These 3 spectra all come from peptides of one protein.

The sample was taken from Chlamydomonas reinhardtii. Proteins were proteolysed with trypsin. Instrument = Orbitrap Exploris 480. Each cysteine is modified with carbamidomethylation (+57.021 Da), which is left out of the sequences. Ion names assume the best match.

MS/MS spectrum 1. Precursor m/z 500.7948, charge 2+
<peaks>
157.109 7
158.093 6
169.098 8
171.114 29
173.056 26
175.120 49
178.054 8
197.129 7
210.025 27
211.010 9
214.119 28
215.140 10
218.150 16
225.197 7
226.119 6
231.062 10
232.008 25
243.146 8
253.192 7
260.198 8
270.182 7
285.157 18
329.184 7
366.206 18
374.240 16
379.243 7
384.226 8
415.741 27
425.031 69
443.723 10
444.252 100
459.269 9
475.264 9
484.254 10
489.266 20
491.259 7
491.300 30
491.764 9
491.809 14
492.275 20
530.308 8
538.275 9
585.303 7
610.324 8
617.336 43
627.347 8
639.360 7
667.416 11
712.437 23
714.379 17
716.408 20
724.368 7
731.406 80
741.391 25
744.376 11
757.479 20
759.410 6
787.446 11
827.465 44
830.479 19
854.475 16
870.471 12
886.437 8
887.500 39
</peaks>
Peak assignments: y(2) = 260.198, y(3) = 374.240, y(4) = 489.266, y(6) = 731.406, y(6)²⁺ = 366.206, y(7) = 830.479, y(7)²⁺ = 415.741, y(8) = 887.500, y(8)²⁺ = 444.252, b(2) = 171.114, b(3) = 270.182, b(4) = 384.226, b(6) = 627.347, b(7) = 741.391, b(8) = 854.475, y(6)-NH3 = 714.379, y(8)-NH3 = 870.471, b(6)-NH3 = 610.324, b(7)-NH3 = 724.368, p-NH3²⁺ = 492.275, internal VN = 214.119, internal NK = 243.146
Top hit: LGVNKDNLK
Estimated probability: 0.99

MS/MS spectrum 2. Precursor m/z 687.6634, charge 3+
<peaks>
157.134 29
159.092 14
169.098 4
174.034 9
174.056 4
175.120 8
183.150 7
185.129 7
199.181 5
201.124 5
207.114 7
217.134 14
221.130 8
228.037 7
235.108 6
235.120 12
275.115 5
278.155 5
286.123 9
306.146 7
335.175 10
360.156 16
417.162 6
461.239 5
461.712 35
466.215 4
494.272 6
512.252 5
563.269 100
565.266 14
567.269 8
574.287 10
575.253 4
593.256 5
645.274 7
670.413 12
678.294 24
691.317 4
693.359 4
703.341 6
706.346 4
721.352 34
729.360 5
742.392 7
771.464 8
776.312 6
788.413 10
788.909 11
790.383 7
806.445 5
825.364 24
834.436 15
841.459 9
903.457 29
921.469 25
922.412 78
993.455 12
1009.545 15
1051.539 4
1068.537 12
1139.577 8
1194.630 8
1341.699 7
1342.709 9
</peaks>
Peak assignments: y(2) = 278.155, y(3) = 335.175, y(4) = 466.215, y(5) = 563.269, y(6) = 678.294, y(7) = 825.364, y(8) = 922.412, y(8)²⁺ = 461.712, y(9) = 993.455, b(6) = 574.287, b(7) = 721.352, b(8) = 834.436, b(9) = 921.469, b(9)²⁺ = 461.239, b(10) = 1068.537, b(11) = 1139.577, b(7)-H2O = 703.341, b(9)-H2O = 903.457, a(7) = 693.359, a(8) = 806.445, internal AP = 169.098, internal LS = 201.124, internal SF-CO = 207.114, internal SF = 235.108, internal PMG = 286.123, internal TGF = 306.146, internal PFD = 360.156, internal PMGM = 417.162, internal PFDPMG = 645.274
Top hit: KTGETGFLSFAPFDPMGMK
Estimated probability: 0.99

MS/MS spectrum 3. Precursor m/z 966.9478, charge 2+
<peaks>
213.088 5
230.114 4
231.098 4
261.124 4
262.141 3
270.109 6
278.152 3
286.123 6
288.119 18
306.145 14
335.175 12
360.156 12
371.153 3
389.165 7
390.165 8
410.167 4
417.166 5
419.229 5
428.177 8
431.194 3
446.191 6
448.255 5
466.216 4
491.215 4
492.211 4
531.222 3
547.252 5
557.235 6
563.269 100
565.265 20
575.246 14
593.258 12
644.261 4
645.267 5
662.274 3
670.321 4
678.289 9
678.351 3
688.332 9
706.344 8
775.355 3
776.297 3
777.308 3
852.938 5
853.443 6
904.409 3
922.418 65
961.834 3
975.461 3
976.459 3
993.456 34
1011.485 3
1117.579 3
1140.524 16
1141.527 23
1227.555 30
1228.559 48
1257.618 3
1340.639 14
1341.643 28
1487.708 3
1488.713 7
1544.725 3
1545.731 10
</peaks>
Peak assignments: y(2) = 278.152, y(3) = 335.175, y(4) = 466.216, y(5) = 563.269, y(6) = 678.289, y(8) = 922.418, y(9) = 993.456, y(10) = 1140.524, y(11) = 1227.555, y(12) = 1340.639, y(13) = 1487.708, y(14) = 1544.725, b(3) = 288.119, b(4) = 389.165, b(5) = 446.191, b(6) = 593.258, b(7) = 706.344, b(10) = 1011.485, y(2)-NH3 = 261.124, y(8)-H2O = 904.409, b(3)-H2O = 270.109, b(4)-H2O = 371.153, b(5)-H2O = 428.177, b(6)-H2O = 575.246, b(7)-H2O = 688.332, b(8)-H2O = 775.355, a(6) = 565.265, a(7) = 678.351, internal DP = 213.088, internal ET = 231.098, internal PMG = 286.123, internal TGF = 306.145, internal PFD = 360.156, internal PMGM = 417.166, internal TGFL = 419.229, internal APFD = 431.194, internal PFDPMG = 645.267
Top hit: TGETGFLSFAPFDPMGMK
Estimated probability: 0.99

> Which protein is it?
Chlorophyll a-b binding protein, chloroplastic (CHLRE_12g508750v5, A8IKC8).

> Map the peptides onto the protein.
LGVNKDNLK (56-64), KTGETGFLSFAPFDPMGMK (131-149), TGETGFLSFAPFDPMGMK (132-149).

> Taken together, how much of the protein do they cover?
Out of 246 residues, 28; that is 11%.